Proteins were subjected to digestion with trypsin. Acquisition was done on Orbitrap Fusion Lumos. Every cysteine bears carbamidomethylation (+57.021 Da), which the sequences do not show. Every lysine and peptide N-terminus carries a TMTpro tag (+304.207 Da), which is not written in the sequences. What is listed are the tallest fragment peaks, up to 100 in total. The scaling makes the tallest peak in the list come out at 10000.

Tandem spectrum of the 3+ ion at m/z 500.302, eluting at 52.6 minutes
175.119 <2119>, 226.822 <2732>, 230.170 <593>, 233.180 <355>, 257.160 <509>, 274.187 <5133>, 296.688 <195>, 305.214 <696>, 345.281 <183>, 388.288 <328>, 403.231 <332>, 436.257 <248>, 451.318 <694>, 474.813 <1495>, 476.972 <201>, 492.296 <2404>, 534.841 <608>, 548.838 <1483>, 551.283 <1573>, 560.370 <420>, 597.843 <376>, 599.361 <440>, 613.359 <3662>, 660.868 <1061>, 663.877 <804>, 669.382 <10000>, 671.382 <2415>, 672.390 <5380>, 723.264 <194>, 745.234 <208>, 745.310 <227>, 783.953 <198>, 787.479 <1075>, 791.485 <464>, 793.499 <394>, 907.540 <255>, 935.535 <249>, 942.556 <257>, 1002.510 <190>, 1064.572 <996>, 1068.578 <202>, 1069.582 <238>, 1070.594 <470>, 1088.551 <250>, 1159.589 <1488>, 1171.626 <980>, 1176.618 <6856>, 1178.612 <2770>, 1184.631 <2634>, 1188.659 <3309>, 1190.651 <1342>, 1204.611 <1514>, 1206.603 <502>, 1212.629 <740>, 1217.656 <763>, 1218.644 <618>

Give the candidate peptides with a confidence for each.
MDKIEVR 99%

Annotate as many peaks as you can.
175.119 is y(1), 257.160 is y(2)-NH3, 274.187 is y(2), 305.214 is tag ion, 403.231 is y(3), 436.257 is b(1), 474.813 is y(5)²⁺, 492.296 is b(3)²⁺, 548.838 is b(4)²⁺, 551.283 is b(2), 613.359 is b(5)²⁺

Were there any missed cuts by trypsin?
The chain stayed uncut after K3, which makes 1.